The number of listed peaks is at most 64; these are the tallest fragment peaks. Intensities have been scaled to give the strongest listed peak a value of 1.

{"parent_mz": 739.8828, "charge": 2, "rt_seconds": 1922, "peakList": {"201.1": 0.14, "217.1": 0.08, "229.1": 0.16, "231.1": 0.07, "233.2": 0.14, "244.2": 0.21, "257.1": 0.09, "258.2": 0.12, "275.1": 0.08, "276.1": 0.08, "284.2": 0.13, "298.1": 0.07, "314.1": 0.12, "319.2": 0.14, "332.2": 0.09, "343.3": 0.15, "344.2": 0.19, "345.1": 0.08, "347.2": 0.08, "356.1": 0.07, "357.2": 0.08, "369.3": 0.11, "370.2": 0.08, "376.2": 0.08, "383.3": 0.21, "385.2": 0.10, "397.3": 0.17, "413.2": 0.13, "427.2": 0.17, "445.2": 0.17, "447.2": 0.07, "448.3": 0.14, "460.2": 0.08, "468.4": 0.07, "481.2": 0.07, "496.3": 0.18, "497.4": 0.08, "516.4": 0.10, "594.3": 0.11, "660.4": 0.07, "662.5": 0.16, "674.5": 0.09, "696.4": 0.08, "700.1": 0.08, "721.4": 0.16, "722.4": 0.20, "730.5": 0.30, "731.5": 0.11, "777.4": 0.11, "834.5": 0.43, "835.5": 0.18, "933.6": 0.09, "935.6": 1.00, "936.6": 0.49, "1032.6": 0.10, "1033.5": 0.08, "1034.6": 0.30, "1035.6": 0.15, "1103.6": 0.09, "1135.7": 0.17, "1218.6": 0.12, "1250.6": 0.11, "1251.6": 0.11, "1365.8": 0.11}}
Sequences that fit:
- LN[Deamidated]DTVTGDTLTSIK	highly likely, 95%
Modified residues: deamidation on N2
Elemental formula: C62H107N15O26
Error: -0.1 ppm
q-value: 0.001
Interpreted peaks: 201.1 a2, 229.1 b2, 344.2 b3, 347.2 y3, 427.2 b4-H2O, 445.2 b4, 448.3 y4, 468.4 y9 2+, 516.4 a5, 662.5 y6, 777.4 y7, 834.5 y8, 835.5 y8 isotope, 935.6 y9, 936.6 y9 isotope, 1034.6 y10, 1035.6 y10 isotope, 1135.7 y11, 1250.6 y12, 1251.6 y12 isotope, 1365.8 y13

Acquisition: Sample details: organism: enrichment culture (Acetobacterium wieringae and Comamonas sp.); material: cells; medium: H2/bicarbonate minimal medium; treatment: no isoprene; time: 10 days. Cleaved with trypsin. The measurements used Orbitrap Fusion Lumos as the mass spectrometer and HCD for fragmentation. Fragments were measured at unit resolution, so match them within 0.5 m/z.